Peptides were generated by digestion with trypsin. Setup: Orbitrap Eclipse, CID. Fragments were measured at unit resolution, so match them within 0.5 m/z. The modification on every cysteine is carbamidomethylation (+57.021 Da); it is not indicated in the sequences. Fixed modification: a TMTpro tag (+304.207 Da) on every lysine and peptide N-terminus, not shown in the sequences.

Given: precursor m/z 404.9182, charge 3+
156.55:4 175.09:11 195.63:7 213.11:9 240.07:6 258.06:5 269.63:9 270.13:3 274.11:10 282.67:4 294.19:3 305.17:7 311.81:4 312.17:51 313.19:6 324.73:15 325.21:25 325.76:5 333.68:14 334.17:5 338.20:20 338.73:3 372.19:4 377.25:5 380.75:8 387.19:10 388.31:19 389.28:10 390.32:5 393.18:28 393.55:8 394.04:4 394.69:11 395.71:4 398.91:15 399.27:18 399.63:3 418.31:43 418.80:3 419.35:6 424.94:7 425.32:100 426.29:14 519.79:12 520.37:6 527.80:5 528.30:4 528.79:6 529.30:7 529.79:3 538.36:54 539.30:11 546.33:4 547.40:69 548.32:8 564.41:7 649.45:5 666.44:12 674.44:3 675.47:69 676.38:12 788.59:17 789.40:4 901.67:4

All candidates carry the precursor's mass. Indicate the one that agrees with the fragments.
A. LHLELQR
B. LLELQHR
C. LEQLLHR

Choice C (LEQLLHR). Matched b and y ions: 4 for A, 6 for B and 15 for C.

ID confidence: near certain
Explained peaks:
y3 425.32
b2 547.40
b3 675.47
y4 538.36
y2 312.17
b1 418.31
b3^2 338.20
parent-H2O^3 399.27
b4 788.59
y3+i 426.29
y5^2 333.68
b6^2 519.79
y5 666.44
b3+i 676.38
b4^2 394.69
y4+i 539.30
y1 175.09
y4^2 269.63
y3^2 213.11
b2+i 548.32
y5-NH3 649.45
b4+i 789.40
b5 901.67
y2-H2O 294.19